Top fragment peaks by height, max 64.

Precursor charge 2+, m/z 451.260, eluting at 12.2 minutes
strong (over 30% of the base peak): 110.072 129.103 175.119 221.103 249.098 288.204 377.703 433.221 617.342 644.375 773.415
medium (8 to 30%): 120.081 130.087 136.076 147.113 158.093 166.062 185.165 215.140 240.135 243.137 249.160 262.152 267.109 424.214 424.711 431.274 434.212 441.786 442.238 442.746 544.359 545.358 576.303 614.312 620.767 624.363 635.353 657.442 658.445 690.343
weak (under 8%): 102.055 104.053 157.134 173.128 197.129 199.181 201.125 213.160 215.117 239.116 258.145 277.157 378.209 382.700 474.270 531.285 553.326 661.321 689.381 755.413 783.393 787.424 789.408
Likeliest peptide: KEGIADLR - 0.99
Elemental formula: C38H68N12O13; Intensity explained: 28%; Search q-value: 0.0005; Source protein: ATP/GTP-binding site motif A (P-loop):Small GTP-binding protein domain (MMP0901, Q6LYT6); Protein positions: 320-327; Organism: Methanococcus maripaludis; Measured neutral mass: 900.505 Da
Matched peaks: imm. E (102.055), y_1-NH3 (158.093), y_1 (175.119), b_2-H2O (240.135), b_2 (258.145), y_2 (288.204), y_7-H2O++ (378.209), prec-NH3++ (442.746), y_4 (474.270), b_6 (614.312), y_6 (644.375), y_7-H2O (755.413), y_7 (773.415)

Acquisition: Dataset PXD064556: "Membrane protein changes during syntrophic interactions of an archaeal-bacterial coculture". The study's record names Nitratidesulfovibrio vulgaris str. Hildenborough and Methanococcus maripaludis S2. Conditions of this sample: treatment: monoculture; material: whole cells; medium: CCMA medium, anaerobic, 37 °C; time: stationary phase. Digested with trypsin. Instrument and fragmentation method: Orbitrap Exploris 480, HCD.